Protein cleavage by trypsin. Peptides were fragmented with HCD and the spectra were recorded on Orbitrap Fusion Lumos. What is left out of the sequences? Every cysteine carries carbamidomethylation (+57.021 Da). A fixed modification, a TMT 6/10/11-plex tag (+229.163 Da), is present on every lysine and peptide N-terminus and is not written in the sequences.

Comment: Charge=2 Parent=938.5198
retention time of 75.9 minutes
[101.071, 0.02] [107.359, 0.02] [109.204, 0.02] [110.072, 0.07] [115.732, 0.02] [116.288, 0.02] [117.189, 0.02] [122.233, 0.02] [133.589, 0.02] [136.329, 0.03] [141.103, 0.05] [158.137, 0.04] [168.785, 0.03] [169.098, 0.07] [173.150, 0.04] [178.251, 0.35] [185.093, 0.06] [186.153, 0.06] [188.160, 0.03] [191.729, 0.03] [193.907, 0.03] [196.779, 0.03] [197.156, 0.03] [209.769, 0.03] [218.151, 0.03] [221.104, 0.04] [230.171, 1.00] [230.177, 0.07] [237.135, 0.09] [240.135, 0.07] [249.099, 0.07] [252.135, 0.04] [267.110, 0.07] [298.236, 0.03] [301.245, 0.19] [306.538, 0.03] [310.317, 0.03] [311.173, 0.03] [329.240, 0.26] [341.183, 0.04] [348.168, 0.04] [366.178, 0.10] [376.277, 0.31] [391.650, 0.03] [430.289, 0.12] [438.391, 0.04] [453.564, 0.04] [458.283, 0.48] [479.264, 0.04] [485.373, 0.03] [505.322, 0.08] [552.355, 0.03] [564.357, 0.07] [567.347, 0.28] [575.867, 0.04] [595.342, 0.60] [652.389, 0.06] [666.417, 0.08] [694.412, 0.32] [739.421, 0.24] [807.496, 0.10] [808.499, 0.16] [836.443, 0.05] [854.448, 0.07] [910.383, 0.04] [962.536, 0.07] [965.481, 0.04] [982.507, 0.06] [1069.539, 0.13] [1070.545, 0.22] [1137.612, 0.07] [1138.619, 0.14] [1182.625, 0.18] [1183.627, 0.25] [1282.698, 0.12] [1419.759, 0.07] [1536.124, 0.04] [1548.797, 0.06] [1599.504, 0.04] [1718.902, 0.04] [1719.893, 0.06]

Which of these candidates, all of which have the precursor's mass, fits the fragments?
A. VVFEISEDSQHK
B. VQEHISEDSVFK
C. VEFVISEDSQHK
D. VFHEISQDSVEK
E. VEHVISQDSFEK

Answer: E

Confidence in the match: 99%
Ions assigned: 376.277 y1, 505.322 y2, 652.389 y3, 739.421 y4, 854.448 y5, 982.507 y6, 1069.539 y7, 1182.625 y8, 329.240 b1, 458.283 b2, 595.342 b3, 694.412 b4, 807.496 b5, 1137.612 b8, 836.443 y5-H2O, 965.481 y6-NH3, 301.245 a1, 430.289 a2, 567.347 a3, 666.417 a4, 237.135 internal HV, 249.099 internal EH-H2O, 267.110 internal EH, 348.168 internal EHV-H2O, 366.178 internal EHV, 479.264 internal EHVI, 101.071 imm(Q), 110.072 imm(H), 230.171 cleaved tag, 1183.627 y8 iso1